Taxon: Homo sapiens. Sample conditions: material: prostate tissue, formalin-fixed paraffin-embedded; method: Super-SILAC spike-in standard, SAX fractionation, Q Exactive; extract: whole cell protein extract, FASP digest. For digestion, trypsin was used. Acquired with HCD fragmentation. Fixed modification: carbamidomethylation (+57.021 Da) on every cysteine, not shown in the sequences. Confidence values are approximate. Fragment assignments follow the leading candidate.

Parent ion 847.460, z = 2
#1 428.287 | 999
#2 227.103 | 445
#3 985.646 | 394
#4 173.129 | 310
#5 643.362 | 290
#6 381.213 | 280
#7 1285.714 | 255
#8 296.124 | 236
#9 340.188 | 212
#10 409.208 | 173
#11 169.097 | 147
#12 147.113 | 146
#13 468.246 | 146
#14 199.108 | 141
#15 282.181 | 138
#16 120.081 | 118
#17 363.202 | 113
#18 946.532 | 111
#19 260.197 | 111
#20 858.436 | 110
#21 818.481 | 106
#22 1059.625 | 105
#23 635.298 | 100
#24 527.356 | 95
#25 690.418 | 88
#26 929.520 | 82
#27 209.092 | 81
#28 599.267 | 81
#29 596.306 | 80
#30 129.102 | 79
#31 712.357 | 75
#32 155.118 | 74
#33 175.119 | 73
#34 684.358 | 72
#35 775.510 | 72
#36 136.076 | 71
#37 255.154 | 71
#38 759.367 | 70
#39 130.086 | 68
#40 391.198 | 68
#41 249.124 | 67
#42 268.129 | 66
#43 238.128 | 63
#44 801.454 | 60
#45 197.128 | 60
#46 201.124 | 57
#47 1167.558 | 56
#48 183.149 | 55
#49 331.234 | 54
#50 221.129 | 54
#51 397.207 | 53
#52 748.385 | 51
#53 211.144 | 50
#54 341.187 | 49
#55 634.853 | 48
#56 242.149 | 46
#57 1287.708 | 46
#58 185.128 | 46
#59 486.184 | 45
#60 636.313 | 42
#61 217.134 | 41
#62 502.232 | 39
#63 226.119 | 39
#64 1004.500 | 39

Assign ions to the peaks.
147.113: y_1, 260.197: y_2, 331.234: y_3, 428.287: y_4, 527.356: y_5, 690.418: y_6, 818.481: y_7, 946.532: y_8, 1059.625: y_9, 1285.714: y_11, 643.362: y_11++, 209.092: b_2, 296.124: b_3, 409.208: b_4, 635.298: b_6, 748.385: b_7, 1004.500: b_9, 1167.558: b_10, 129.102: y_1-H2O, 130.086: y_1-NH3, 801.454: y_7-NH3, 634.853: y_11-NH3++, 391.198: b_4-H2O, 858.436: b_8-H2O, 268.129: a_3, 381.213: a_4, 169.097: int PA, 173.129: int SL-CO, 183.149: int LP-CO, 185.128: int AL, 197.128: int VP, 199.108: int PE-CO, 201.124: int SL, 211.144: int LP, 227.103: int PE, 242.149: int LQ, 282.181: int PAL, 340.188: int LPE, 468.246: int PELQ, 596.306: int PELQQ, 759.367: int PELQQY, 136.076: imm. Y

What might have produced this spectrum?
(pyro)-QPSLPELQQYVPALK
Confidence in the match: 0.99

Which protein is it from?
Prorelaxin H1 (RLN1, P04808), residues 106 to 120.

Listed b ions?
b2, b3, b4, b6, b7, b9 and b10.

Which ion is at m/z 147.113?
The annotation at m/z 147.113 is y_1, which stands for the last residue (K), charge 1+.